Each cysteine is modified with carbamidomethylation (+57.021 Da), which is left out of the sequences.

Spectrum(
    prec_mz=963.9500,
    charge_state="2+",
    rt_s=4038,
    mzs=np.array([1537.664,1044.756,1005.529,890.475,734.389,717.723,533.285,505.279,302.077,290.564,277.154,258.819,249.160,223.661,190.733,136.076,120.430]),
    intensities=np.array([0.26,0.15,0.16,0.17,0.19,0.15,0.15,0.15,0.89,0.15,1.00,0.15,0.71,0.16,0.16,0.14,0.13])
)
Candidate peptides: {"IYINCEEDGVTQQVMK": "90%"}
Modified residues: only the fixed ones; Elemental formula: C81H131N21O29S2; Calculated monoisotopic mass: 1925.8863 Da; Mass error: -0.4 ppm; Explained intensity: 54%; Backbone bonds with an ion: 5 of 15; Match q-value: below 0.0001; Precursor neutral mass: 1925.885 Da; Order not shown by the fragments: I1-Y2, N4-D8, G9-V10, T11-Q12, Q13-K16
Ion assignments:
- 505.28: y4
- 734.39: y6
- 890.48: y8
- 1537.66: y13
- 277.15: b2
- 249.16: a2
- 136.08: Y immonium

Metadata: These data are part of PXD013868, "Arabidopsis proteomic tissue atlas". Taxon: Arabidopsis thaliana. Sample details: strain: Columbia-0; genotype: wild type. Protease: trypsin. Instrument: Q Exactive HF; fragmentation: HCD.